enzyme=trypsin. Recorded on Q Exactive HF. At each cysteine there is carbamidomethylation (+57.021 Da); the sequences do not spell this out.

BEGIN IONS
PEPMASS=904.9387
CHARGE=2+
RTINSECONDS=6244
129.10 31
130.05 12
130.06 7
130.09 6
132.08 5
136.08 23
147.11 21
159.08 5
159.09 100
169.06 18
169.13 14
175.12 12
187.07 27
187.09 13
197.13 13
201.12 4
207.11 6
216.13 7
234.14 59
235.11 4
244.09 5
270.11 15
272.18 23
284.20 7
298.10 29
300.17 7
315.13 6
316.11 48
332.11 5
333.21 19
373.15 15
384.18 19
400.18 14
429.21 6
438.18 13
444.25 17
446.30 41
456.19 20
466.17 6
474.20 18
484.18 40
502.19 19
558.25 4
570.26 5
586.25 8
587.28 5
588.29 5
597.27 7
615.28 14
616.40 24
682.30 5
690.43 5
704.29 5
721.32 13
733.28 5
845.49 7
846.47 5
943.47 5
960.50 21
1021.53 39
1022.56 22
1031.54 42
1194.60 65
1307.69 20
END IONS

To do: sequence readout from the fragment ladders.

The neutral mass is 1807.863 Da for the 2+ precursor at m/z 904.9387.

y series | from C-terminus | start H2O + H+ (19.018):
y1 147.11: +128.09 = K
y2 234.14: +87.03 = S
y3 333.21: +99.07 = V
y4 446.30: +113.09 = L/I
y6 616.40: +170.10 = a gap, perhaps A + V, or G + L/I
y8 845.49: +229.09 = a gap, perhaps Q + T
y9 960.50: +115.01 = D
y10 1031.54: +71.04 = A
y11 1194.60: +163.06 = Y
y12 1307.69: +113.09 = L/I
From the final y ion to the whole peptide (MH+): 501.18 = an open gap

The b-ion series, read from the N-terminus, with a start of 1.007 (one proton):
b ion 187.07: +186.06 = a gap, perhaps W, or A + D, or E + G
b ion 316.11: +129.04 = E
b ion 502.19: +186.08 = W
b ion 615.28: +113.09 = L/I

Result: {186.06}EWLYAD{229.09}{170.10}LVSK, incomplete where a mass is shown. L = Leu or Ile.

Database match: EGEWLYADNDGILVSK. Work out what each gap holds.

The gap of 186.06 is EG, calculated 186.064.
The gap of 229.09 is ND, calculated 229.070.
The gap of 170.10 is GI, calculated 170.106.
Peptide mass: 1807.863 Da (calculated).

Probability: 99%
Ions assigned:
| m/z | ion |
|---|---|
| 129.10 | y1-H2O |
| 130.09 | y1-NH3 |
| 136.08 | imm. Y |
| 147.11 | y1 |
| 159.08 | a2 |
| 159.09 | imm. W |
| 169.06 | b2-H2O |
| 187.07 | b2 |
| 207.11 | int YA-CO |
| 216.13 | y2-H2O |
| 234.14 | y2 |
| 235.11 | int YA |
| 272.18 | int WL-CO |
| 284.20 | int GIL |
| 298.10 | b3-H2O |
| 300.17 | int WL |
| 316.11 | b3 |
| 333.21 | y3 |
| 373.15 | int GEW |
| 400.18 | int NDGI |
| 446.30 | y4 |
| 474.20 | a4 |
| 484.18 | b4-H2O |
| 502.19 | b4 |
| 587.28 | a5 |
| 597.27 | b5-H2O |
| 615.28 | b5 |
| 616.40 | y6 |
| 845.49 | y8 |
| 943.47 | y9-NH3 |
| 960.50 | y9 |
| 1031.54 | y10 |
| 1194.60 | y11 |
| 1307.69 | y12 |